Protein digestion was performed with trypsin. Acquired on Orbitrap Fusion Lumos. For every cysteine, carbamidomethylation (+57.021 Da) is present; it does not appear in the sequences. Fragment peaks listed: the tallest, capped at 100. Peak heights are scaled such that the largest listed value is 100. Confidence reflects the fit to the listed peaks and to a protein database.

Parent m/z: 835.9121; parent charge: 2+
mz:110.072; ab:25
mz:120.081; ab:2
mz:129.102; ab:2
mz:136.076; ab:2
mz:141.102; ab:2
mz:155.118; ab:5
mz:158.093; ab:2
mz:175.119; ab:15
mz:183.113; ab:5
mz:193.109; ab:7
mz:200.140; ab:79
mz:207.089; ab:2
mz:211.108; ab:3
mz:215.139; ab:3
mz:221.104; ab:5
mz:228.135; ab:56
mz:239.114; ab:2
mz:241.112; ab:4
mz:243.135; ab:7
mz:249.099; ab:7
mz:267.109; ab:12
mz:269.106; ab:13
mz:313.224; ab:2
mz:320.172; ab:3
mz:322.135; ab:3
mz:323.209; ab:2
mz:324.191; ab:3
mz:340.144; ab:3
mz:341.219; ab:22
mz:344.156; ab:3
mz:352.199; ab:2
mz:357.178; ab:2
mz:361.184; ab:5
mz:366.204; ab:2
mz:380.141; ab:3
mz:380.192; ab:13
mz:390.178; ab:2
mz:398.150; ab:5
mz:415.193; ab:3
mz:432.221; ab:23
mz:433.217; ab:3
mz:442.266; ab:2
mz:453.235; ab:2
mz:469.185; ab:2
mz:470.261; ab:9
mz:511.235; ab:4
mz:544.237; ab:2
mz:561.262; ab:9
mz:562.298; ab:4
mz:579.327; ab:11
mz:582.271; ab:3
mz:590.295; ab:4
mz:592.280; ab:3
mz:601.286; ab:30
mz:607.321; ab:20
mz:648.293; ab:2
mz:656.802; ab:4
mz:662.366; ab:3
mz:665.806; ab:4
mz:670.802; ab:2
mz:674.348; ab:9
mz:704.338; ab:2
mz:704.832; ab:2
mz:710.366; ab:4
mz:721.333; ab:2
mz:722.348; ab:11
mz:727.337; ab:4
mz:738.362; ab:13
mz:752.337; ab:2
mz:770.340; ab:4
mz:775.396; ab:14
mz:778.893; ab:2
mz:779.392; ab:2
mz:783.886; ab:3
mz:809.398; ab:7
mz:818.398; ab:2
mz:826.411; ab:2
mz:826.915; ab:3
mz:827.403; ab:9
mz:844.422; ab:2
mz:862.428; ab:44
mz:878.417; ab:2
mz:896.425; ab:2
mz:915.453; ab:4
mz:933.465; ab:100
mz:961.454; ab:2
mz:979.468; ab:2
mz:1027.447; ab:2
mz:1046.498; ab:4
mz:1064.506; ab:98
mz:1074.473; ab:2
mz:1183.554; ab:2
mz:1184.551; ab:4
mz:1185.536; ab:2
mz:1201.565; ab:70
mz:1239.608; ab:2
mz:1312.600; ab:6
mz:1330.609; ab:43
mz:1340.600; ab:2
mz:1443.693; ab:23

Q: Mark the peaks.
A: y1 at 175.119; y3 at 361.184; y4 at 432.221; y5 at 561.262; y6 at 674.348; y7 at 775.396; y8 at 862.428; y9 at 933.465; y10 at 1064.506; y11 at 1201.565; y11 2+ at 601.286; y12 at 1330.609; y12 2+ at 665.806; y13 at 1443.693; y13 2+ at 722.348; y14 2+ at 778.893; b2 at 228.135; b3 at 341.219; b4 at 470.261; b5 at 607.321; b6 at 738.362; b7 at 809.398; b8 at 896.425; b11 at 1239.608; y1-NH3 at 158.093; y3-NH3 at 344.156; y4-NH3 at 415.193; y5-NH3 at 544.237; y8-H2O at 844.422; y9-H2O at 915.453; y10-H2O at 1046.498; y11-H2O at 1183.554; y11-H2O 2+ at 592.280; y12-H2O at 1312.600; y12-H2O 2+ at 656.802; b2-NH3 at 211.108; b3-H2O at 323.209; b3-NH3 at 324.191; b4-NH3 at 453.235; b5-NH3 at 590.295; b6-NH3 at 721.333; b8-H2O at 878.417; b9-H2O at 979.468; a2 at 200.140; a3 at 313.224; a4 at 442.266; a5 at 579.327; a6 at 710.366; p-H2O 2+ at 826.915; p-NH3 2+ at 827.403; TL internal at 215.139; EH-CO internal at 239.114; HM-CO internal at 241.112; LE internal at 243.135; EH-H2O internal at 249.099; EH internal at 267.109; HM internal at 269.106; HMA internal at 340.144; EHM-H2O internal at 380.141; LEH internal at 380.192; EHM internal at 398.150; EHMA internal at 469.185; LEHM internal at 511.235; immonium H at 110.072; y14 2+ M+1 at 779.392

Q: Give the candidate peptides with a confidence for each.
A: NILEHMASTLEAGER (secure, 99%)

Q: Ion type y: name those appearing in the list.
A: y1, y3, y4, y5, y6, y7, y8, y9, y10, y11, y12, y13 and y14.